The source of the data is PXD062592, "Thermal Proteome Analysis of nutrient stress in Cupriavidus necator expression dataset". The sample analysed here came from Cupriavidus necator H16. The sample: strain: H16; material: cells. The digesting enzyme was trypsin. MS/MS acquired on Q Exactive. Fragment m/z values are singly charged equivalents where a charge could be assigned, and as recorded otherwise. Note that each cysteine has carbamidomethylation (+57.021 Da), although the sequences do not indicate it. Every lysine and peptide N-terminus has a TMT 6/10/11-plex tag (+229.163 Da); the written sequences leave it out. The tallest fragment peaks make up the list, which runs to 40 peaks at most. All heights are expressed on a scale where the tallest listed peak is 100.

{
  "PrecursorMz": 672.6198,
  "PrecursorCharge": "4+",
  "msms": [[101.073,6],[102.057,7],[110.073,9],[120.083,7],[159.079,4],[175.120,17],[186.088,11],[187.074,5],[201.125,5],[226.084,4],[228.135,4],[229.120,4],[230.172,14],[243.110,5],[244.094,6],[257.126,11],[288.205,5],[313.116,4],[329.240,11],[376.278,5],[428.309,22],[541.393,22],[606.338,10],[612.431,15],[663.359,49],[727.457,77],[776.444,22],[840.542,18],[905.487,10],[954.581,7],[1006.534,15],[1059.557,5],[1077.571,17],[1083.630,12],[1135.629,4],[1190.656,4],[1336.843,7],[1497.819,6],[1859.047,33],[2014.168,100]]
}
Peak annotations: 175.120 [y1], 606.338 [y5], 663.359 [y6], 776.444 [y7], 905.487 [y8], 1006.534 [y9], 1077.571 [y10], 1190.656 [y11], 329.240 [b1], 428.309 [b2], 541.393 [b3], 612.431 [b4], 727.457 [b5], 840.542 [b6], 954.581 [b7], 1083.630 [b8], 1497.819 [b13], 1059.557 [y10-H2O], 159.079 [internal SA], 186.088 [internal GQ], 187.074 [internal AD], 201.125 [internal DL-CO], 226.084 [internal NE-H2O], 228.135 [internal LN], 229.120 [internal DL], 243.110 [internal GGQ], 244.094 [internal NE], 257.126 [internal AGQ], 101.073 [immonium Q], 102.057 [immonium E], 120.083 [immonium F], 230.172 [tag ion]
Top candidate: VVIADLNESAGQALATELGGQFVR, probability 0.99
PTMs: only the fixed ones | Calculated monoisotopic mass: 2686.4493 Da | Matched intensity: 72% | Bonds covered: 16 of 23 | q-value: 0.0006 | Taxon: Cupriavidus necator | Observed mass: 2686.450 Da